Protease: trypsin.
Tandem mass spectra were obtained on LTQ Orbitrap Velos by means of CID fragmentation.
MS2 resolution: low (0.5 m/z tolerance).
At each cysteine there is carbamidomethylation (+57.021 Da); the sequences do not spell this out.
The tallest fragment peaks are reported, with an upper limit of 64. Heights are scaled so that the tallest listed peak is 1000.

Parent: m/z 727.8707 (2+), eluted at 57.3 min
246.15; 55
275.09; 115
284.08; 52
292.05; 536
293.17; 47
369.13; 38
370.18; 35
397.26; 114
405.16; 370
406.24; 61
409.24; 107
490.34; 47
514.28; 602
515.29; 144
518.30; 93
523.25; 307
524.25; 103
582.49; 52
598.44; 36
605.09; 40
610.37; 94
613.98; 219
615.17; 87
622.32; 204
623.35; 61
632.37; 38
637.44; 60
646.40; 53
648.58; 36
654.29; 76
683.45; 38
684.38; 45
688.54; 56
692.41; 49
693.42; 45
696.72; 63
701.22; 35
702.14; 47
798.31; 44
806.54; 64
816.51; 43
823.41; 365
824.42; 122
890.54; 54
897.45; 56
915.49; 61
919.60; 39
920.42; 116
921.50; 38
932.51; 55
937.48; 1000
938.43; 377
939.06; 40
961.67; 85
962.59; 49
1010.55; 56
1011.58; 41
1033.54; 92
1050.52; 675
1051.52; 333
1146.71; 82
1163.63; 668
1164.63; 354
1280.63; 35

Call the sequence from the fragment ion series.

The precursor at m/z 727.8707, charge 2+, has a neutral mass of 1453.727 Da.

Starting from water plus a proton (19.018), the y series reads from the C-terminus:
y2 246.15: +227.13 = perhaps A + R, or K/Q + V, or L/I + N (order unknown)
y3 409.24: +163.09 = Y
y4 523.25: +114.01 = N
y5 622.32: +99.07 = V
y7 823.41: +201.09 = perhaps N + S (order unknown)
y8 937.48: +114.07 = N
y9 1050.52: +113.04 = L/I
y10 1163.63: +113.11 = L/I
Interval from the last y ion to the full peptide (MH+): 291.10 = perhaps C(+57.02) + M, or K/Q + Y (order unknown)

b series read N-terminus first; origin at a proton (1.007):
b2 292.05: +291.04 = perhaps C(+57.02) + M, or K/Q + Y (order unknown)
b3 405.16: +113.11 = L/I
b4 518.30: +113.14 = L/I
b5 632.37: +114.07 = N
b ion 932.51: +300.14 = perhaps H + Y, or N + W (order unknown)
b ion 1280.63: +348.12 = a gap, not read here
The gap from the last b ion to the whole peptide (MH+, less water) is 156.09, which corresponds to R

Given the precursor mass, the b ion at 1280.63 and the y ion at 246.15 break bonds that are 71.04 apart: A

Sequence with mass gaps: {291.04}LLN{201.09}VNYAR. Each L may be isoleucine.

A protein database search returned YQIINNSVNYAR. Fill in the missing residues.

291.04 Da is YQ, whose residues add up to 291.122.
201.09 Da is NS, whose residues add up to 201.075.
Calculated mass 1453.731 Da; observed 1453.727 Da.

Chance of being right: 99%
Annotated peaks: 937.48 -> y8 | 1050.52 -> y9 | 1163.63 -> y10 | 292.05 -> b2 | 938.43 -> y8 isotope | 405.16 -> b3 | 823.41 -> y7 | 1164.63 -> y10 isotope | 1051.52 -> y9 isotope | 523.25 -> y4 | 622.32 -> y5 | 824.42 -> y7 isotope | 920.42 -> y8-17 | 275.09 -> b2-17 | 409.24 -> y3 | 524.25 -> y4 isotope | 518.30 -> b4 | 1033.54 -> y9-17 | 915.49 -> b8-17 | 406.24 -> b3 isotope | 623.35 -> y5 isotope | 246.15 -> y2 | 932.51 -> b8 | 646.40 -> y11^2+ | 582.49 -> y10^2+ | 692.41 -> y6-17 | 490.34 -> a4 | 816.51 -> b7-17 | 921.50 -> y8-17 isotope | 632.37 -> b5 | 1280.63 -> b11